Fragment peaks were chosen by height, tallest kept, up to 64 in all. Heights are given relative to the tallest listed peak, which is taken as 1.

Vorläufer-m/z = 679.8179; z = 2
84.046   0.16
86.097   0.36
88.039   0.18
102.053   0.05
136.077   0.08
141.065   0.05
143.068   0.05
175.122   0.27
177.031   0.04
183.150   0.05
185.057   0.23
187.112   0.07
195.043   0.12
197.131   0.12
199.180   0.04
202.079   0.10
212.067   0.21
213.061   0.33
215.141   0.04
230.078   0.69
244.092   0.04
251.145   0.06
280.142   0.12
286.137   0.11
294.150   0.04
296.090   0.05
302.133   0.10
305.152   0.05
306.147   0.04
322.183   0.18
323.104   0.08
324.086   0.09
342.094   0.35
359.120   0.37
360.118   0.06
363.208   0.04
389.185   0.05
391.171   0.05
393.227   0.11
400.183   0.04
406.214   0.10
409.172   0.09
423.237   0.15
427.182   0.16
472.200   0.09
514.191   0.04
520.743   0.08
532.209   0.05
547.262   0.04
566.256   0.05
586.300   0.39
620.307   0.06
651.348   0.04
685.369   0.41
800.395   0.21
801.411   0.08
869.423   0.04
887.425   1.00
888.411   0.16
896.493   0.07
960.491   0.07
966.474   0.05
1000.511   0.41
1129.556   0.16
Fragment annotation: 84.046 is imm(E-18), 86.097 is imm(L/I), 88.039 is a1, 102.053 is imm(E), 136.077 is imm(Y), 175.122 is y1, 212.067 is b2-18, 230.078 is b2, 244.092 is int NE, 302.133 is int SDV, 342.094 is b3-17, 359.120 is b3, 360.118 is b3 iso1, 406.214 is y3-17, 423.237 is y3, 472.200 is b4, 586.300 is y4, 685.369 is y5, 800.395 is y6, 801.411 is y6 iso1, 869.423 is y7-18, 887.425 is y7, 1000.511 is y8, 1129.556 is y9
Candidates, best first: {"DNELSDVYTFR": "99%"}
Formula: C59H87N15O22
Theoretical neutral mass: 1357.6150 Da
Intensity explained: 64%
Backbone bonds with an ion: 8 of 10
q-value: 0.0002
Protein's organism: Apis mellifera
Neutral mass: 1357.621 Da
Stretches of unproven order: D1-N2, T9-F10

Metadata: The material is from Apis mellifera. Conditions of this sample: material: sperm; time: adult male, 2-3 weeks after emergence; method: MudPIT, strong cation exchange then C18, Agilent QTOF. The protease here was trypsin.